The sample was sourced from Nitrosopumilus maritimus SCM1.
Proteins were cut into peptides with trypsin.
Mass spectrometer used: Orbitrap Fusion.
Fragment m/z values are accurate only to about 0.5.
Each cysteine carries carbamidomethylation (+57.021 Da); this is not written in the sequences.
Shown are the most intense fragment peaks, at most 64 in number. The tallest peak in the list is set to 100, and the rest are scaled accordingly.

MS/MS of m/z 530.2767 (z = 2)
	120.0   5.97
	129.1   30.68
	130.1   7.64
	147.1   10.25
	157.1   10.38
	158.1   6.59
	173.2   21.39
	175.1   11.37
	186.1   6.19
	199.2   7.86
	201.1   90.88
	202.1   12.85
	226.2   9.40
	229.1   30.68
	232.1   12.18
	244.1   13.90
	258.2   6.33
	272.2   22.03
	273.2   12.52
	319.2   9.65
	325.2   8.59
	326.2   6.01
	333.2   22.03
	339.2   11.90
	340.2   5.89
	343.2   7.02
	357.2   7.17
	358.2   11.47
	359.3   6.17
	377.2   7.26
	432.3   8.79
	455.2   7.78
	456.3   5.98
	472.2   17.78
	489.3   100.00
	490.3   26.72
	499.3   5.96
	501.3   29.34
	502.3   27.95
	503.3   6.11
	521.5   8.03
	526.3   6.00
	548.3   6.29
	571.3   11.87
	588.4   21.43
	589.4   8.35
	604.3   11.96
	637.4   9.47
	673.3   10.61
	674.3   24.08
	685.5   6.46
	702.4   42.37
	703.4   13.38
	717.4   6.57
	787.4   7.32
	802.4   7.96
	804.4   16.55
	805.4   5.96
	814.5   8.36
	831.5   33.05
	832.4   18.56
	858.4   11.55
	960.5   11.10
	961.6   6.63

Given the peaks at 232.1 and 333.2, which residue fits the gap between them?
The peaks are 101.1 apart, matching threonine (T) with residue mass 101.0.

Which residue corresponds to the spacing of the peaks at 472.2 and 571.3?
A residue mass of 99.1, that of valine (V), matches the observed gap of 99.1.

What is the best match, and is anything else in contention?
DLENVGVTGR [firm, 99%]

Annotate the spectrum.
175.1 (y1); 232.1 (y2); 333.2 (y3); 432.3 (y4); 489.3 (y5); 588.4 (y6); 702.4 (y7); 831.5 (y8); 229.1 (b2); 358.2 (b3); 472.2 (b4); 571.3 (b5); 157.1 (y1-H2O); 685.5 (y7-NH3); 455.2 (b4-NH3); 201.1 (a2); 521.5 (prec-H2O(2+)); 490.3 (y5 13C); 589.4 (y6 13C); 703.4 (y7 13C); 832.4 (y8 13C)

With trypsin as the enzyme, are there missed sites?
Zero.

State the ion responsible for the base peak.
Peak m/z 489.3 -> y5: the last 5 residues (GVTGR), charge 1+.